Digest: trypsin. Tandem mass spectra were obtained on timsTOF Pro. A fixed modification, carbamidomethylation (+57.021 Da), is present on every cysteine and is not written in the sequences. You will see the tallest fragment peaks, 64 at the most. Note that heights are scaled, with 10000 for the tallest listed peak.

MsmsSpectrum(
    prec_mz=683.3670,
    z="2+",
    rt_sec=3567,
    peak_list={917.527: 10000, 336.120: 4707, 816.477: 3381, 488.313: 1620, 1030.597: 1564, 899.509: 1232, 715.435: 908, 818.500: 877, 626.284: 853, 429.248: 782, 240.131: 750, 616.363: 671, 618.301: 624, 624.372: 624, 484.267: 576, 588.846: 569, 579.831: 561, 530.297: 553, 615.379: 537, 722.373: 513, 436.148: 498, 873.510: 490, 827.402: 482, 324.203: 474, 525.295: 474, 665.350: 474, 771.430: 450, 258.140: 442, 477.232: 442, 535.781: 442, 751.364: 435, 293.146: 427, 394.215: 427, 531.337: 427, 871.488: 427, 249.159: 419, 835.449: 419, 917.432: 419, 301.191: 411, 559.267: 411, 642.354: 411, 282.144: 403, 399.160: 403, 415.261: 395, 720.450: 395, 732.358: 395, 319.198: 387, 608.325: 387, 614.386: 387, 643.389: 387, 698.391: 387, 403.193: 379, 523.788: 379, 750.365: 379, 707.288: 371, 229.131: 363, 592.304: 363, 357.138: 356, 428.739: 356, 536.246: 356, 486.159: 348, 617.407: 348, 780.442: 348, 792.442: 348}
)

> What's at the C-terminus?
Lysine [K].

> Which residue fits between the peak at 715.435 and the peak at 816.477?
The residue matching the gap of 101.042 is threonine (T), residue mass 101.048.

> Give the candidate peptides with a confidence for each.
GDYITTVQVLEK
Chance of being right: 99%

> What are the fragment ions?
y8 at 917.527, b3 at 336.120, y7 at 816.477, y4 at 488.313, y9 at 1030.597, y8-H2O at 899.509, y6 at 715.435, y5 at 616.363, a7 at 722.373, y2-H2O at 258.140, b7-H2O at 732.358, b7 at 750.365

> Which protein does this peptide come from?
DnaJ homolog subfamily C member 3 (A0A8C1QLJ2, Cyprinus carpio), residues 170 to 181 (other genes whose proteins hold it: 21).

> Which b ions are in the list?
b3 and b7.